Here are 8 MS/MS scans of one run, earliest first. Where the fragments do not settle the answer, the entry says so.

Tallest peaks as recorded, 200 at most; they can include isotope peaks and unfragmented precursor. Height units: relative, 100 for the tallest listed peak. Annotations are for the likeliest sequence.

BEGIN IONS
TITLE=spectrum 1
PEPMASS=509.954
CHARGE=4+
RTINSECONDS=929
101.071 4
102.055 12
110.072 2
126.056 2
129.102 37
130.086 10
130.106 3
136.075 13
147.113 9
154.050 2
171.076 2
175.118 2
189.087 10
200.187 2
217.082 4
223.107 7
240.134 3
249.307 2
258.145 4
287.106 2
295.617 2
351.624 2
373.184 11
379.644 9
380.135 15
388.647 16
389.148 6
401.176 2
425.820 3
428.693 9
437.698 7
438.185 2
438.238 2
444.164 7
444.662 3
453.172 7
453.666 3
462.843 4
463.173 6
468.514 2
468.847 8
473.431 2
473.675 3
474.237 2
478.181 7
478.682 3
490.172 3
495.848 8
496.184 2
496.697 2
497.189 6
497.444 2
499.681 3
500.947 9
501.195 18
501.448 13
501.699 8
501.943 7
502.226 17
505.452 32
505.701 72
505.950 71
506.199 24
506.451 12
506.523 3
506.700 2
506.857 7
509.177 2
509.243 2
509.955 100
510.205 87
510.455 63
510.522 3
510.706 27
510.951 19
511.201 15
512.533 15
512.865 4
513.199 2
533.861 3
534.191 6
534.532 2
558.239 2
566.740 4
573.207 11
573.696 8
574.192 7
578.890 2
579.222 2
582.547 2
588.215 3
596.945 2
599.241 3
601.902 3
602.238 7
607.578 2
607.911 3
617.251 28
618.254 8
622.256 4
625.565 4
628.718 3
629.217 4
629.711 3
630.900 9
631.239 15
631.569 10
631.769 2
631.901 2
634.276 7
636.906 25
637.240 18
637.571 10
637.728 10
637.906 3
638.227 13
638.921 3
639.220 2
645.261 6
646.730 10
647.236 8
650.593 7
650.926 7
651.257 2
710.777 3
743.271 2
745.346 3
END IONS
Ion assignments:
y1	147.11
y3	438.24
y6 2+	388.65
y7 2+	453.17
y10 2+	646.73
y11 2+	710.78
y12 3+	512.53
y14 3+	607.58
y15 3+	650.59
b2	217.08
b3	373.18
b4	502.23
b5	617.25
b6	745.35
b7 2+	437.70
b9 2+	566.74
b12 2+	743.27
b12 3+	495.85
b13 3+	533.86
b14 3+	588.22
b15 3+	630.90
y1-H2O	129.10
y1-NH3	130.09
y2-NH3	258.15
y5-NH3 2+	351.62
y6-H2O 2+	379.64
y6-NH3 2+	380.14
y7-H2O 2+	444.16
y9-H2O 2+	573.21
y9-NH3 2+	573.70
y10-H2O 2+	637.73
b5-H2O	599.24
b7-H2O 2+	428.69
b10-H2O 2+	622.26
a2	189.09
parent-H2O 4+	505.45
parent-NH3 4+	505.70
parent 4+	509.96
int. RED	401.18
immonium Q	101.07
immonium E	102.06
immonium Y	136.08
y1-H2O 13C	130.11
y6 2+ 13C	389.15
y7-H2O 2+ 13C	444.66
b12 3+ 13C	496.18
parent-NH3 4+ 13C	505.95
parent-NH3 4+ 13C2	506.20
parent-NH3 4+ 13C3	506.45
parent 4+ 13C	510.21
parent 4+ 13C2	510.46
parent 4+ 13C3	510.71
y12 3+ 13C	512.87
y12 3+ 13C2	513.20
b13 3+ 13C	534.19
y14 3+ 13C	607.91
b5 13C	618.25
b15 3+ 13C	631.24
b15 3+ 13C2	631.57
b15 3+ 13C3	631.90
y10-H2O 2+ 13C	638.23
y10 2+ 13C	647.24
y15 3+ 13C	650.93
y15 3+ 13C2	651.26
Peptide call: SEREDKEEEEGENYQK and a calcium ion in place of two protons (+37.947 Da), position not fixed by the fragments
Confidence: probable
Observed mass: 2035.787 Da

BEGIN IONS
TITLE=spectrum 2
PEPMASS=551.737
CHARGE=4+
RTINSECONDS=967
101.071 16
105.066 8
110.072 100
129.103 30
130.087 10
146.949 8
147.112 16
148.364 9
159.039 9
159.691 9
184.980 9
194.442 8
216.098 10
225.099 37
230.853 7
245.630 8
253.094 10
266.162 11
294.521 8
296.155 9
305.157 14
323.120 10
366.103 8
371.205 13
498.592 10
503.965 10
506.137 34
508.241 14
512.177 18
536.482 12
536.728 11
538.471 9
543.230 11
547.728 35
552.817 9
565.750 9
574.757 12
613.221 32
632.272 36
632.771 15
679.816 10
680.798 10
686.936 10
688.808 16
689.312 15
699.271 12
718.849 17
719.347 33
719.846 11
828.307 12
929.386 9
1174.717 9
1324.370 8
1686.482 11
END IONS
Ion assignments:
y1	147.11
y3	371.21
y5 2+	305.16
y10 2+	574.76
y11 2+	632.27
y12 2+	688.81
b1	159.04
b4	512.18
b5	613.22
b7	828.31
y1-H2O	129.10
y1-NH3	130.09
y2-H2O	266.16
y4-H2O 2+	245.63
y5-H2O 2+	296.16
y9-H2O 2+	508.24
y10-H2O 2+	565.75
y12-H2O 2+	679.82
int. SQ	216.10
int. SH	225.10
int. DH	253.09
immonium Q	101.07
immonium H	110.07
y11 2+ 13C	632.77
y12 2+ 13C	689.31
Peptide call: [Carbamyl]-DSHETSQLDDHSAETHSHK
Confidence: probable
PTMs: carbamylation on the N-terminus | Matched intensity: 58% | Bond coverage: 9 of 18 | Protein match: Osteopontin isoform a (SPP1, F7F5M6) | Species: Macaca mulatta | Observed mass: 2202.919 Da

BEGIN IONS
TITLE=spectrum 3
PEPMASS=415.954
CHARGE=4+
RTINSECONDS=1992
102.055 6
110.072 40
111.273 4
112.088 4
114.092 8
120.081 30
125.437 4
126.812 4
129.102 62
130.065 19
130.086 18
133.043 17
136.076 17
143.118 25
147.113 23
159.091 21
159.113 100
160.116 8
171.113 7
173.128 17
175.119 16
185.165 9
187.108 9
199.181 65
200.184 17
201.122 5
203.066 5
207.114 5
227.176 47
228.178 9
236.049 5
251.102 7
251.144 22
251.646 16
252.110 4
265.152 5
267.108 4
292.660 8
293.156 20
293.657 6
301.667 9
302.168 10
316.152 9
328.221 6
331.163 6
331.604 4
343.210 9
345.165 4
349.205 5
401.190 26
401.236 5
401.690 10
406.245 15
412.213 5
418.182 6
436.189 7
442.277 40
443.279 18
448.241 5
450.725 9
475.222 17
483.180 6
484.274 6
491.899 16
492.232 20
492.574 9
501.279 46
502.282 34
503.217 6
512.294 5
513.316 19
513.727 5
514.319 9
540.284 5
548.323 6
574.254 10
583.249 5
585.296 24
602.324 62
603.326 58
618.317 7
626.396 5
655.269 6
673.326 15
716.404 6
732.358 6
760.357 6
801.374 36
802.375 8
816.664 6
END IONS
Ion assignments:
y1	147.11
y4	448.24
y5	585.30
y5 2+	293.16
y7	801.37
y7 2+	401.19
y8 2+	450.73
y12 3+	491.90
b2	187.11
b3	343.21
b4 2+	265.15
b5 2+	345.17
b6	760.36
y1-H2O	129.10
y1-NH3	130.09
y3-NH3	302.17
a2	159.11
a6	732.36
int. VSE	316.15
int. SEHE	483.18
int. RWC[Carbamidomethyl]	503.22
int. RWC[Carbamidomethyl]A	574.25
immonium E	102.06
immonium H	110.07
immonium R-NH3	112.09
immonium C(cam)	133.04
immonium W	159.09
a2 13C	160.12
y5 2+ 13C	293.66
y7 2+ 13C	401.69
y12 3+ 13C	492.23
y7 13C	802.38
Peptide call: SVRWC[Carbamidomethyl]AVSEHEATK at M+1
Confidence: secure
PTMs: carbamidomethylation on C5 | Matched intensity: 40% | Bond coverage: 9 of 13 | Observed mass: 1659.787 Da (M+1 peak)

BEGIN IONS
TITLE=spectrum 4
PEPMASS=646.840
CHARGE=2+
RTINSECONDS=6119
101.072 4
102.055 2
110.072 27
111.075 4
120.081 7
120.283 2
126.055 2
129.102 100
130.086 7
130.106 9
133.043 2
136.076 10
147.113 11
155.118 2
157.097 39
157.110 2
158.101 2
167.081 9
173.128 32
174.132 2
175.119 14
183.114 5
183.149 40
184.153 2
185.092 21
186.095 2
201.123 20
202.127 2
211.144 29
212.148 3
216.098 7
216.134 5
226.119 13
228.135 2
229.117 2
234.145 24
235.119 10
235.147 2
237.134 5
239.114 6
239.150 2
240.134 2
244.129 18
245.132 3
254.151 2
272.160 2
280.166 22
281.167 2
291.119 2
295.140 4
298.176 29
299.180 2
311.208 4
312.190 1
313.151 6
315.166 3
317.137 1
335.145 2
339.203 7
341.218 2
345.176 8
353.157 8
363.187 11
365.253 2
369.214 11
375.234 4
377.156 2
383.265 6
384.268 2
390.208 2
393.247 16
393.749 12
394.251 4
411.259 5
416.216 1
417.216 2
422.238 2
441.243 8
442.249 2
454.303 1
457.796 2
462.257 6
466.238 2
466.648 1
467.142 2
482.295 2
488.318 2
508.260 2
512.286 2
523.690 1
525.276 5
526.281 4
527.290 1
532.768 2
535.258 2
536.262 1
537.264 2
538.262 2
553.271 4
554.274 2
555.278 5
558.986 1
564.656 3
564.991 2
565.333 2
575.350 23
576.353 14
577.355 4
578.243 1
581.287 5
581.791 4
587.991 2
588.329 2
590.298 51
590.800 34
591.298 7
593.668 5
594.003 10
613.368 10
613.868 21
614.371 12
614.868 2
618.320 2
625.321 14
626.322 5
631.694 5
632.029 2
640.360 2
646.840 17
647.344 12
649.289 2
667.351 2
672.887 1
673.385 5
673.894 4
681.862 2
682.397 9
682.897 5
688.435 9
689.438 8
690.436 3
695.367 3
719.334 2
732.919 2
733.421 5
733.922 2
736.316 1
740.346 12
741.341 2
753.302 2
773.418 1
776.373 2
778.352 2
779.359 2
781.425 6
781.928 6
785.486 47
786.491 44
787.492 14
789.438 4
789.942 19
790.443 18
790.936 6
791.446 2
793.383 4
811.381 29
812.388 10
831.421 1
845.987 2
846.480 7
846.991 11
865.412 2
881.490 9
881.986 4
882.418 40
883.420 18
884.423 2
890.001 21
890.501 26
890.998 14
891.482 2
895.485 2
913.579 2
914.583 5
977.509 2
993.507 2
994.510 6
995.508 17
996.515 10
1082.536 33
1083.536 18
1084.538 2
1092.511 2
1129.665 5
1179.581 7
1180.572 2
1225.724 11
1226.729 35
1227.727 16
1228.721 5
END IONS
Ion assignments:
y1	147.11
y2	234.15
y3	363.19
y4	462.26
y5	625.32
y6	740.35
y7	811.38
y8	882.42
y9	995.51
y10	1082.54
y11	1179.58
y11 2+	590.30
b2	211.14
b3	298.18
b4	411.26
b5	482.30
b8	831.42
y1-H2O	129.10
y1-NH3	130.09
y2-H2O	216.13
y3-H2O	345.18
y10-H2O 2+	532.77
y11-H2O 2+	581.29
b3-H2O	280.17
b4-H2O	393.25
a2	183.15
a4	383.27
a5	454.30
parent 2+	646.84
int. SLA-H2O	254.15
int. SLA	272.16
int. PSLA	369.21
int. PSLAAD	555.28
immonium E	102.06
immonium Y	136.08
y1-H2O 13C	130.11
a2 13C	184.15
b2 13C	212.15
y2 13C	235.15
b3-H2O 13C	281.17
b3 13C	299.18
a4 13C	384.27
b4-H2O 13C	394.25
y11-H2O 2+ 13C	581.79
y11 2+ 13C	590.80
y11 2+ 13C2	591.30
y5 13C	626.32
parent 2+ 13C	647.34
y7 13C	812.39
y8 13C	883.42
y8 13C2	884.42
y9 13C	996.52
y10 13C	1083.54
y10 13C2	1084.54
Peptide call: LPSLAADYVESK
Confidence: secure
PTMs: none | Matched intensity: 43% | Bond coverage: 11 of 11 | Observed mass: 1291.665 Da

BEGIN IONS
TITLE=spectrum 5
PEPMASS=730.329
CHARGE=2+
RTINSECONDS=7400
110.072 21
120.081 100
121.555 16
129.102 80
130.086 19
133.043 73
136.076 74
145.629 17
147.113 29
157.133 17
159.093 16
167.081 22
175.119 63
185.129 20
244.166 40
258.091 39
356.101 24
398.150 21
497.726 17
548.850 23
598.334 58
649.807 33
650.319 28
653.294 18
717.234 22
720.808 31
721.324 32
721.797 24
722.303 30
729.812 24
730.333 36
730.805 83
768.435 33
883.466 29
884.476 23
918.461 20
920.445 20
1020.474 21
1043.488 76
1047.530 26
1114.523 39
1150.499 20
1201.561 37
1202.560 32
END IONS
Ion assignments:
y1	175.12
y4	598.33
y6	768.44
y7	883.47
y8	1043.49
y9	1114.52
y10	1201.56
y11 2+	649.81
b2	258.09
b4-H2O	398.15
a1	133.04
parent-H2O 2+	720.81
parent-NH3 2+	721.32
immonium F	120.08
immonium Y	136.08
y7 13C	884.48
y10 13C	1202.56
Peptide call: C[Carbamidomethyl]PSAC[Carbamidomethyl]DGLYFLR at M+1
Confidence: secure
PTMs: carbamidomethylation on C1 and carbamidomethylation on C5 | Matched intensity: 52% | Bond coverage: 8 of 11 | Observed mass: 1458.643 Da (M+1 peak)

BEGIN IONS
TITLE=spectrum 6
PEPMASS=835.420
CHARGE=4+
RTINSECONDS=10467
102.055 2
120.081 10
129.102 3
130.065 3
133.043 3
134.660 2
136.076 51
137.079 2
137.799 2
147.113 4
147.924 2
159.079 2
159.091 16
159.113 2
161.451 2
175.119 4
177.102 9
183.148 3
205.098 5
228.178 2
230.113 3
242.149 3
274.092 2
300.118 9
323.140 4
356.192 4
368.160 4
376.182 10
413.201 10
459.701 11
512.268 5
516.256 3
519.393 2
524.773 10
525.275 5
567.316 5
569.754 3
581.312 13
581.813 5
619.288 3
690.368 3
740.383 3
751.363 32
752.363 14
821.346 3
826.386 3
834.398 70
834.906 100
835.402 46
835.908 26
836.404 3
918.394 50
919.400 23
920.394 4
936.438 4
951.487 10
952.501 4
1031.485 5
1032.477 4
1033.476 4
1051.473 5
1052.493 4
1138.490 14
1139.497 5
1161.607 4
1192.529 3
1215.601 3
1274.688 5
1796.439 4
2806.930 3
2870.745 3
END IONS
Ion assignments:
y1	175.12
y4	619.29
y6	821.35
y7	918.39
y7 2+	459.70
y8	1031.49
y10	1215.60
b2	230.11
b9	951.49
b10 2+	524.77
b11	1161.61
b11 2+	581.31
b12	1274.69
b10-NH3 2+	516.26
int. PSD	300.12
int. LPSD	413.20
immonium E	102.06
immonium C(cam)	133.04
immonium W	159.09
b10 2+ 13C	525.28
b11 2+ 13C	581.81
y7 13C	919.40
Peptide call: TQDGPKPINPLIC[Carbamidomethyl]SLQC[Carbamidomethyl]QAALLPSDEWER at M+2
Confidence: probable
PTMs: carbamidomethylation on C13 and carbamidomethylation on C17 | Matched intensity: 28% | Bond coverage: 11 of 28 | Protein match: Proenkephalin-B (PDYN, F6R267) | Species: Macaca mulatta | Observed mass: 3337.651 Da (M+2 peak)

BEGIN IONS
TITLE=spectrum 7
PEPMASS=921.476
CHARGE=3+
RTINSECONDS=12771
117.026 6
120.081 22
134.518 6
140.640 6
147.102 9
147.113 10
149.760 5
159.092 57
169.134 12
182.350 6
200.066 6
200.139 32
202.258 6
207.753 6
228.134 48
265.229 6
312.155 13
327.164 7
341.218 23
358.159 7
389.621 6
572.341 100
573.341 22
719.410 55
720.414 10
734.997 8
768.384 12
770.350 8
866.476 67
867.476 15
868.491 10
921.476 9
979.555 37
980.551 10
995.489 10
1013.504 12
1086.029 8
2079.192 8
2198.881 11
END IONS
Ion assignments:
y1	147.11
y6	572.34
y7	719.41
y8	866.48
y9	979.56
b2	228.13
b3	341.22
b9	1013.50
b7-NH3	768.38
a2	200.14
int. DPV	312.16
int. PGAT	327.16
int. LED	358.16
immonium F	120.08
immonium W	159.09
y6 13C	573.34
y7 13C	720.41
y8 13C	867.48
y9 13C	980.55
Peptide call: QVILEDSLDPVDTGNWLFFPGATVK at M+1
Confidence: probable
PTMs: none | Matched intensity: 79% | Bond coverage: 8 of 24 | Observed mass: 2761.406 Da (M+1 peak)

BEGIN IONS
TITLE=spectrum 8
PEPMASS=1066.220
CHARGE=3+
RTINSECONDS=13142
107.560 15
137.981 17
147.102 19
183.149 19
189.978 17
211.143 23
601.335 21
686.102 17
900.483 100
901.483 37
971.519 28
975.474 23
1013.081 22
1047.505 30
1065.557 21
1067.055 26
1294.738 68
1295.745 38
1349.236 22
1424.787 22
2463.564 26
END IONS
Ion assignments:
y6	601.34
y9	900.48
y10	971.52
y13	1294.74
b9	975.47
int. PL-CO	183.15
int. PL	211.14
y9 13C	901.48
y13 13C	1295.75
Peptide call: EGQEYGVVLAPDGSTVAVEPLLAGLEAGLQGR at M+1
Confidence: uncertain
Observed mass: 3195.638 Da (M+1 peak)

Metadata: Sample species: Macaca mulatta. Pharmacoproteomics of rhesus macaque cerebrospinal fluid after a single oral dose of the BACE inhibitor MBI-4 or vehicle, to find in vivo BACE1 substrates. CSF was sampled before dosing and at 12 and 24 h after dosing, with three animals per dose level. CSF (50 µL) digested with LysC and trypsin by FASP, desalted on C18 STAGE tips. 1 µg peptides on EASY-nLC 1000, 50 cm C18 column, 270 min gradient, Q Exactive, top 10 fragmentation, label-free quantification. Sample details: material: cerebrospinal fluid. Digestion protease: trypsin. MS2 spectra: HCD, acquired on Q Exactive.